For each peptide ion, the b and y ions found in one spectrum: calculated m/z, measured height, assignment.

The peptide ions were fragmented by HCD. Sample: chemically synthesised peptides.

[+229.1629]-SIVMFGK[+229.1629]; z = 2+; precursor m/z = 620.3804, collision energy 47
317.202 100 b1
376.276 14 y1
430.286 62 b2
433.297 25 y2
529.355 43 b3
580.366 15 y3
660.395 13 b4
711.406 9 y4
807.464 2 b5
810.474 4 y5

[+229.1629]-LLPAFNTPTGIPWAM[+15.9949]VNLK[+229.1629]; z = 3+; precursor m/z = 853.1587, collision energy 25
376.276 18 y1
456.338 9 b2
489.360 6 y2
602.341 100 y8++
603.403 9 y3
624.428 9 b4
702.471 9 y4
771.497 9 b5
786.445 9 y12++
849.507 9 y5
885.540 15 b6
920.544 12 y6
986.587 52 b7
1106.623 6 y7
1184.688 3 b9
1203.676 79 y8
1241.709 18 b10
1354.793 45 b11

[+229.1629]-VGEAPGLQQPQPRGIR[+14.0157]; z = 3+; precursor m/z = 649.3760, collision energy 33
189.135 100 y1
306.701 10 y5++
329.239 55 b1
359.240 9 y3
386.260 9 b2
419.256 27 y7++
483.286 5 y8++
515.303 48 b3
547.315 6 y9++
586.340 91 b4
612.394 7 y5
680.894 51 y12++
716.413 48 y13++
740.414 59 b6
780.934 8 y14++
794.444 4 b13++
809.445 51 y15++
837.505 15 y7
853.498 37 b7
879.497 19 b15++
981.557 20 b8
1109.615 12 b9

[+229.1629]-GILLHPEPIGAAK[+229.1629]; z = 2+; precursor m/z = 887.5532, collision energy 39
287.192 15 b1
376.276 23 y1
393.258 4 y6++
400.276 49 b2
447.313 19 y2
495.303 1 b7++
513.360 97 b3
518.350 9 y3
574.835 2 y9++
575.371 29 y4
626.444 100 b4
631.377 1 y10++
687.919 1 y11++
688.456 4 y5
763.503 40 b5
785.508 66 y6
860.556 1 b6
914.551 9 y7
989.598 9 b7
1011.604 71 y8
1148.662 8 y9
1261.747 2 y10
1327.794 2 b11
1374.831 1 y11
1398.831 1 b12

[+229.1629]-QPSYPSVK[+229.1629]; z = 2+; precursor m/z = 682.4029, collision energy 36
358.229 100 b1
376.276 30 y1
411.750 1 y5++
455.282 1 b2
475.344 8 y2
503.792 2 y7++
542.314 11 b3
562.376 5 y3
659.429 73 y4
705.377 20 b4
822.492 13 y5
889.462 5 b6
909.524 8 y6
988.530 10 b7
1006.577 100 y7

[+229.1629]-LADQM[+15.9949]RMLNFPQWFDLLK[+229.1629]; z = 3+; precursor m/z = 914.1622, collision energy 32
343.254 33 b1
376.276 90 y1
414.291 13 b2
489.360 50 y2
529.318 83 b3
602.444 100 y3
638.369 17 y8++
657.377 10 b4
659.844 17 b9++
711.903 7 y9++
717.471 47 y4
733.378 23 b10++
781.905 3 b11++
845.934 20 b12++
864.539 53 y5
938.974 10 b13++
969.037 10 y13++
1050.619 37 y6
1070.021 23 b15++
1091.554 7 b7
1106.584 17 y15++
1178.677 10 y7
1275.730 40 y8

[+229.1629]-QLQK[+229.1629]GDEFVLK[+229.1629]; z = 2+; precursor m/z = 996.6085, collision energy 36
358.229 56 b1
376.276 100 y1
471.313 24 b2
489.360 57 y2
564.843 14 b6++
588.428 20 y3
599.371 22 b3
629.364 15 b7++
697.426 11 y8++
702.898 37 b8++
735.497 18 y4
752.432 15 b9++
761.456 8 y9++
808.974 11 b10++
817.998 32 y10++
864.539 43 y5
956.629 23 b4
979.566 14 y6
1013.651 11 b5
1036.588 32 y7
1128.678 68 b6
1257.720 29 b7
1393.846 15 y8
1404.789 32 b8
1503.857 29 b9
1521.904 9 y9
1634.988 20 y10

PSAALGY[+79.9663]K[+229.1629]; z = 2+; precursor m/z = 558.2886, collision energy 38
185.092 22 b2
256.129 48 b3
327.166 44 b4
376.276 29 y1
395.209 15 y4++
430.728 3 y5++
440.250 4 b5
619.305 17 y2
676.327 100 y3
789.411 48 y4
860.448 22 y5
931.485 14 y6
1018.517 10 y7

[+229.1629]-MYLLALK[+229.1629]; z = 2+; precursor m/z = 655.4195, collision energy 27
361.211 100 b1
376.276 82 y1
489.360 54 y2
524.274 66 b2
560.397 86 y3
637.358 91 b3
673.481 82 y4
750.442 62 b4
786.565 46 y5
821.479 42 b5
934.563 24 b6
949.628 52 y6